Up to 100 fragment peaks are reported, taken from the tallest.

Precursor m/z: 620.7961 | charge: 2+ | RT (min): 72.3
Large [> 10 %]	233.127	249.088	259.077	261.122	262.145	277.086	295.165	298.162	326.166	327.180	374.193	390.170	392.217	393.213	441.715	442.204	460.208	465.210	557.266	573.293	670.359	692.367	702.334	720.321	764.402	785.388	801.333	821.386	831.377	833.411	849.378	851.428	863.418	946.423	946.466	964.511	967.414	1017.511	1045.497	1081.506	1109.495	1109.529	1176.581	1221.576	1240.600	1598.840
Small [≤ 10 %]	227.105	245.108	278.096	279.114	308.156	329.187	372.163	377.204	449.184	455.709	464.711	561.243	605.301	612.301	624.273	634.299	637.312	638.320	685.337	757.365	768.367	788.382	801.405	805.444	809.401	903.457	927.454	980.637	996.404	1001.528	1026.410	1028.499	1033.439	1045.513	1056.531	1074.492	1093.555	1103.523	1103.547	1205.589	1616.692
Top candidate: M[+15.9949]ELSKDEPYL (confidence 99%)
Elemental formula: C54H85N11O20S
Mass error: +6.7 ppm
Bonds covered: 9 of 9
Observed mass: 1239.578 Da
Annotated peaks: 295.165 (y2) | 392.217 (y3) | 764.402 (y6) | 851.428 (y7) | 964.511 (y8) | 1093.555 (y9) | 277.086 (b2) | 390.170 (b3) | 605.301 (b5) | 720.321 (b6) | 849.378 (b7) | 946.423 (b8) | 1109.495 (b9) | 833.411 (y7-H2O) | 259.077 (b2-H2O) | 372.163 (b3-H2O) | 831.377 (b7-H2O) | 464.711 (b8-H2O^2) | 465.210 (b8-NH3^2) | 1045.497 (b9-CH4SO) | 249.088 (a2) | 227.105 (int. EP) | 460.208 (int. SKDE)

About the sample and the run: Source organism: Xenopus laevis. Recorded for this sample: material: chromatin immunoprecipitate from sperm nuclei replicated in egg extract; extract: formaldehyde cross-linked chromatin immunoprecipitation, in-gel tryptic digest. Protein digestion was performed with trypsin. Instrument used: TripleTOF 4600.